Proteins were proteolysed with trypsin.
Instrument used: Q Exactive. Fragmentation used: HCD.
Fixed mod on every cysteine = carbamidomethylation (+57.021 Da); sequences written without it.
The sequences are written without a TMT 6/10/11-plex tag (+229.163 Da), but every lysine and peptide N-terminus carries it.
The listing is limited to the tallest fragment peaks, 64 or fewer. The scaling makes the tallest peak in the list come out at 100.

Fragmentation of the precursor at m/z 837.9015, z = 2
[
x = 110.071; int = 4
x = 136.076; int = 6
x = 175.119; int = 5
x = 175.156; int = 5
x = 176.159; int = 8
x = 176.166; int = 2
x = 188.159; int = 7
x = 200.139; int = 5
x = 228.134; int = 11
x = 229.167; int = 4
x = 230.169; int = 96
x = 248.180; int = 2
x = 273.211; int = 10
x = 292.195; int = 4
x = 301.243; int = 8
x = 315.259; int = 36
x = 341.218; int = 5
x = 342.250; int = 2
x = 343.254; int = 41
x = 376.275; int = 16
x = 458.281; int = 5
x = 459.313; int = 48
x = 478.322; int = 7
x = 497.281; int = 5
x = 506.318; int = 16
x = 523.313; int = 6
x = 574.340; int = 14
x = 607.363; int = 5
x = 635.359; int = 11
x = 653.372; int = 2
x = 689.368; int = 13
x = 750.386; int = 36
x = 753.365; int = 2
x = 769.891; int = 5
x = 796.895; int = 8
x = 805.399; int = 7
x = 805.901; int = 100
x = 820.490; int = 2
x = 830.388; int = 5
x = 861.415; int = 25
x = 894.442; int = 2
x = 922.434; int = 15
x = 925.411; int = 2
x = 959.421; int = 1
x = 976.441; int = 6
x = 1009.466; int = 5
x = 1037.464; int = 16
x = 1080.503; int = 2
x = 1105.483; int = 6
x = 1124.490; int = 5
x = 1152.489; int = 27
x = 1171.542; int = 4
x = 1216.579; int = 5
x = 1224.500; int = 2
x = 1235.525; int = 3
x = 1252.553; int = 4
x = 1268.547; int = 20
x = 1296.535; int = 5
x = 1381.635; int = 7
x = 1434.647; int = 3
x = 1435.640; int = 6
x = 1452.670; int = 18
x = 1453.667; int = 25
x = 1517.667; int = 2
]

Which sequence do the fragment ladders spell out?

Precursor m/z 837.9015 at 2+ works out to 1673.788 Da neutral mass.

Starting from water plus a proton (19.018), the y series reads from the C-terminus:
y1 376.275: +357.257 = K(+229.16)
y2 523.313: +147.038 = M(+15.99)
y4 753.365: +230.052 = maybe D + D
y6 925.411: +172.046 = a gap that fits D + G (order open)
The gap from the last y ion to the whole peptide (MH+) is 749.38, which corresponds to an unread stretch

Start at 1.007 (a proton) and follow the b series from the N-terminus:
b1 343.254: +342.247 = L/I with the terminal +229.16
b2 506.318: +163.064 = Y
b3 635.359: +129.041 = E
b4 750.386: +115.027 = D
b6 922.434: +172.048 = a gap that fits D + G (order open)
b7 1037.464: +115.030 = D
b8 1152.489: +115.025 = D
Step from the last b ion to MH+ less water: 504.30 = a gap that fits K(+229.16) + M(+15.99) (order open)

What the steps support is LYED{172.048}DDM(+15.99)K; they leave the rest open. L stands for leucine or isoleucine, which have the same mass.

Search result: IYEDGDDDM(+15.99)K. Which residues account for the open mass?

- GD: calculated 172.048, observed 172.048
Calculated mass 1673.786 Da; observed 1673.788 Da.

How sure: 99%
Fragment matches: 376.28: y1; 523.31: y2; 753.37: y4; 925.41: y6; 343.25: b1; 506.32: b2; 635.36: b3; 750.39: b4; 922.43: b6; 1037.46: b7; 1152.49: b8; 459.31: y2-CH4SO; 574.34: y3-CH4SO; 689.37: y4-CH4SO; 861.42: y6-CH4SO; 976.44: y7-CH4SO; 1105.48: y8-CH4SO; 1268.55: y9-CH4SO; 1235.53: b9-CH4SO; 315.26: a1; 478.32: a2; 607.36: a3; 894.44: a6; 1009.47: a7; 1124.49: a8; 805.90: parent-CH4SO++; 136.08: imm(Y); 230.17: cleaved tag